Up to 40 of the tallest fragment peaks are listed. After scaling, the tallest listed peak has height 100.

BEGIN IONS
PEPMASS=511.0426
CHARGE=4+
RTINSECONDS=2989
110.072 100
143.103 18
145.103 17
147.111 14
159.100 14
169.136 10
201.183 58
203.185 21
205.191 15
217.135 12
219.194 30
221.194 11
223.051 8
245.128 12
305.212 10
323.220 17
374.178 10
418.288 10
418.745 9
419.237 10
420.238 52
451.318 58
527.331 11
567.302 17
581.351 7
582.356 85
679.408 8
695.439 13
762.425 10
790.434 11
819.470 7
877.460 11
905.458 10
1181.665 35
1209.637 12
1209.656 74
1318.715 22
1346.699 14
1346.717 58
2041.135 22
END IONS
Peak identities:
mz,ion
110.07,imm(H)
582.36,y2
1209.66,b7
1346.72,b8
451.32,y1
420.24,b1
1181.67,a7
2041.14,precursor
1318.72,a8
567.30,b2
695.44,y3
245.13,int PF
305.21,cleaved tag
418.75,b4^2
819.47,b4-17
Assignment: [iTRAQ8plex]-DFLRPFEHIMK[iTRAQ8plex]
Certainty: 99%
PTMs: an iTRAQ 8-plex tag on the N-terminus and an iTRAQ 8-plex tag on K11 | Monoisotopic mass: 2040.1440 Da | Mass error: -1.3 ppm | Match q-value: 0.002 | Observed mass: 2040.141 Da | Order taken from the database: L3-R4, P5-E7

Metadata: The biological material was derived from Homo sapiens. Recorded for this sample: strain: Calu-3; material: cells. Protease used: trypsin. Instrument = TripleTOF 5600.